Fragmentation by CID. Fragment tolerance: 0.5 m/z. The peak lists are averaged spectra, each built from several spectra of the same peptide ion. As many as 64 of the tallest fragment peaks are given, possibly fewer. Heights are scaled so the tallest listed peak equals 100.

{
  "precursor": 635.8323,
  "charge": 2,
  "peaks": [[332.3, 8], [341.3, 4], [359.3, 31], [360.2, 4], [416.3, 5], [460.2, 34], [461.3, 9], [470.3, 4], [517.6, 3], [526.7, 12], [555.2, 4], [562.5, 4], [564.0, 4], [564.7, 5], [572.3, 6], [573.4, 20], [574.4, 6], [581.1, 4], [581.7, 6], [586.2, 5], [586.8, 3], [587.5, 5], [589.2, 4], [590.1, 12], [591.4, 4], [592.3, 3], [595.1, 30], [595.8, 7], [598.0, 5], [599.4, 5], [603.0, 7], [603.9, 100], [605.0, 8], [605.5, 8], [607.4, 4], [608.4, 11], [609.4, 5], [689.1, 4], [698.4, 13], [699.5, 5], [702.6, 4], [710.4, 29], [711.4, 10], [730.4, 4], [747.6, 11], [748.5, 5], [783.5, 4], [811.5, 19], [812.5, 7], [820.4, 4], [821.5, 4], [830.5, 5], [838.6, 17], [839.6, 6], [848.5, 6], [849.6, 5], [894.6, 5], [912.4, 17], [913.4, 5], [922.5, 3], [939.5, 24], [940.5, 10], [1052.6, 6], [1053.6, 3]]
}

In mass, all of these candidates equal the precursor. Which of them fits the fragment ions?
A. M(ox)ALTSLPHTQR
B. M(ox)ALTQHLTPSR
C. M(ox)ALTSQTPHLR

The answer is B. Counting the matched b and y ions gives 8 for A, 14 for B and 7 for C.

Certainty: 0.99
Peak annotations: 332.3 b(3)+, 359.3 y(3)+, 360.2 y(3)+ 13C, 460.2 y(4)+, 461.3 y(4)+ 13C, 573.4 y(5)+, 574.4 y(5)+ 13C, 698.4 b(6)+, 699.5 b(6)+ 13C, 710.4 y(6)+, 711.4 y(6)+ 13C, 811.5 b(7)+, 812.5 b(7)+ 13C, 838.6 y(7)+, 839.6 y(7)+ 13C, 894.6 b(8)-H2O+, 912.4 b(8)+, 913.4 b(8)+ 13C, 922.5 y(8)-NH3+, 939.5 y(8)+, 940.5 y(8)+ 13C, 1052.6 y(9)+, 1053.6 y(9)+ 13C